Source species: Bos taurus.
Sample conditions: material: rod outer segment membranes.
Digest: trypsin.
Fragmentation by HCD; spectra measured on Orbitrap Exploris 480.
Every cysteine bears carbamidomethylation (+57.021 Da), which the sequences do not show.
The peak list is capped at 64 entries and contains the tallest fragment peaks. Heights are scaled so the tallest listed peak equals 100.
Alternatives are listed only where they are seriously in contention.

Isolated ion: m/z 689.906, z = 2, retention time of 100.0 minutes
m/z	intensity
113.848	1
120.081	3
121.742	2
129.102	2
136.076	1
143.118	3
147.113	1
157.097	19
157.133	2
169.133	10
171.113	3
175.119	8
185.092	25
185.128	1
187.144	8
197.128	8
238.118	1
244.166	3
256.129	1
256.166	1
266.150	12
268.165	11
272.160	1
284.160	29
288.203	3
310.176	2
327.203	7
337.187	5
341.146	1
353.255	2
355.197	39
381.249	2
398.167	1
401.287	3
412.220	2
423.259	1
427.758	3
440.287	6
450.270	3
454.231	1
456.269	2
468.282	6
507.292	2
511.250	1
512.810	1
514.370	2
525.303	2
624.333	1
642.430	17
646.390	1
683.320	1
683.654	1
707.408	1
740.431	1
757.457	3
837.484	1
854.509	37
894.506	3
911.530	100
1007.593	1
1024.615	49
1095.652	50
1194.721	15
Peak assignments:
| m/z | ion |
|---|---|
| 175.119 | y1 +R |
| 288.203 | y2 +L |
| 401.287 | y3 +L |
| 514.370 | y4 +I |
| 642.430 | y5 +Q |
| 757.457 | y6 +D |
| 854.509 | y7 +P |
| 427.758 | y7(2+) |
| 911.530 | y8 +G |
| 456.269 | y8(2+) |
| 1024.615 | y9 +L |
| 512.810 | y9(2+) |
| 1095.652 | y10 +A |
| 1194.721 | y11 +V |
| 646.390 | y12(2+) +P |
| 185.092 | b2 +SP |
| 284.160 | b3 +V |
| 355.197 | b4 +A |
| 468.282 | b5 +L |
| 525.303 | b6 +G |
| 740.431 | y6-NH3 |
| 837.484 | y7-NH3 |
| 894.506 | y8-NH3 |
| 1007.593 | y9-NH3 |
| 266.150 | b3-H2O |
| 337.187 | b4-H2O |
| 450.270 | b5-H2O |
| 507.292 | b6-H2O |
| 157.097 | a2 |
| 256.166 | a3 |
| 327.203 | a4 |
| 440.287 | a5 |
| 143.118 | int VA-CO |
| 157.133 | int AL-CO |
| 169.133 | int PV-CO |
| 171.113 | int VA |
| 185.128 | int AL |
| 197.128 | int PV |
| 268.165 | int PVA |
| 341.146 | int PDQ |
| 381.249 | int PVAL |
| 398.167 | int GPDQ |
| 454.231 | int PDQI |
Peptide: SPVALGPDQILLR
Assignment confidence: near certain
Runners-up: n/a
Formula: C62H107N17O18 | Theoretical neutral mass: 1377.7980 Da | Intensity explained: 93% | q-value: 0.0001 | Protein match: Phospholipid-transporting ATPase IB (ATP8A2, C7EXK4) | Location: 220-232 | Species: Bos taurus | Precursor neutral mass: 1377.797 Da | Residues whose order the peaks leave open: none